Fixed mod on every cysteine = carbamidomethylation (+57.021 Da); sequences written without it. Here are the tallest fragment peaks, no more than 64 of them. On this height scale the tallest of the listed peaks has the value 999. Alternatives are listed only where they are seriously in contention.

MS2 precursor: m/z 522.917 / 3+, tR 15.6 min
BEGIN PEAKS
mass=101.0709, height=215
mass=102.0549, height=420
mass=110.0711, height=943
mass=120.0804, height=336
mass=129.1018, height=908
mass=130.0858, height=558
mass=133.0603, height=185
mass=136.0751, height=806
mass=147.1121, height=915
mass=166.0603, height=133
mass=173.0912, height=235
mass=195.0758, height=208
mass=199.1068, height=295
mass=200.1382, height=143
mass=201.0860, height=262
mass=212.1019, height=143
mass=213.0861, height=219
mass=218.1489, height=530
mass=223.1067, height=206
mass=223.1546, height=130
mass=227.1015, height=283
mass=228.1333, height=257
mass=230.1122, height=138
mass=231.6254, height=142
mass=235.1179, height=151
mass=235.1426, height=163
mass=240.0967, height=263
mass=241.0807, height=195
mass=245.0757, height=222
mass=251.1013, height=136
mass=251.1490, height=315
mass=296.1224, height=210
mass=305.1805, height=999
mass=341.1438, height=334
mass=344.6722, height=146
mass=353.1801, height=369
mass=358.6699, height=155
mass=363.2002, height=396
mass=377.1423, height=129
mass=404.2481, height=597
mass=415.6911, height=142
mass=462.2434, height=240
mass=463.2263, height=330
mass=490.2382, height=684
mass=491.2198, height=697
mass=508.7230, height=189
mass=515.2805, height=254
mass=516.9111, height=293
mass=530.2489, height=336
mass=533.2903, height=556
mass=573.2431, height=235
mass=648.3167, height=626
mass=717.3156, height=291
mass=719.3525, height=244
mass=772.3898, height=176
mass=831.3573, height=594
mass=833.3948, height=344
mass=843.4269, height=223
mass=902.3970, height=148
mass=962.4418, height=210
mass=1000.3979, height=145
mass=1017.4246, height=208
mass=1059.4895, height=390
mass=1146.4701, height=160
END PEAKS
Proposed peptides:
* QEIHPENADEVSAK (prob. 0.99)
Molecular formula: C65H103N19O26
Theoretical neutral mass: 1565.7322 Da
Explained intensity: 74%
Backbone bonds with an ion: 10 of 13
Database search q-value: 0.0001
Source protein: Spectrin alpha chain, non-erythrocytic 1-like (LOC116308157, A0A6P8J9G7)
Location: 325-338
Peak annotations: 101.0709 is a1 | 102.0549 is imm E | 110.0711 is imm H | 129.1018 is y1-H2O | 130.0858 is y1-NH3 | 147.1121 is y1 | 199.1068 is internal-PE-CO | 200.1382 is y2-H2O | 218.1489 is y2 | 223.1546 is internal-IH-CO | 227.1015 is internal-PE | 230.1122 is a2 | 235.1179 is internal-HP | 240.0967 is b2-H2O | 241.0807 is b2-NH3 | 245.0757 is internal-DE | 251.1490 is internal-IH | 305.1805 is y3 | 341.1438 is internal-PEN | 353.1801 is b3-H2O | 358.6699 is b6-H2O^2 | 404.2481 is y4 | 415.6911 is b7-H2O^2 | 490.2382 is b4-H2O | 491.2198 is b4-NH3 | 508.7230 is b9-H2O^2 | 515.2805 is y5-H2O | 516.9111 is precursor-H2O^3 | 530.2489 is y10^2 | 533.2903 is y5 | 573.2431 is b10-H2O^2 | 648.3167 is y6 | 717.3156 is b6-NH3 | 719.3525 is y7 | 831.3573 is b7-NH3 | 833.3948 is y8 | 902.3970 is b8-NH3 | 962.4418 is y9 | 1017.4246 is b9-NH3 | 1059.4895 is y10 | 1146.4701 is b10-NH3

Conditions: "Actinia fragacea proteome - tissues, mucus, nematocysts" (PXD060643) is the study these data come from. Source species: Actinia fragacea. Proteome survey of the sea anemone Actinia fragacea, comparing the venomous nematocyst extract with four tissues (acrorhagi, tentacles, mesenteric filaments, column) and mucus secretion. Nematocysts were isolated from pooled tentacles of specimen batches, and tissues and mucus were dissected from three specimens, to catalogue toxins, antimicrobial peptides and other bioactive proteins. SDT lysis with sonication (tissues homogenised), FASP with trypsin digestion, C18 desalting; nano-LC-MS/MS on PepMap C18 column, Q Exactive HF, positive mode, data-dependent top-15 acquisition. Sample conditions: extract: SDT buffer protein extract, trypsin digest. Digestion of the proteins employed trypsin. Which instrument and fragmentation? Q Exactive HF and HCD.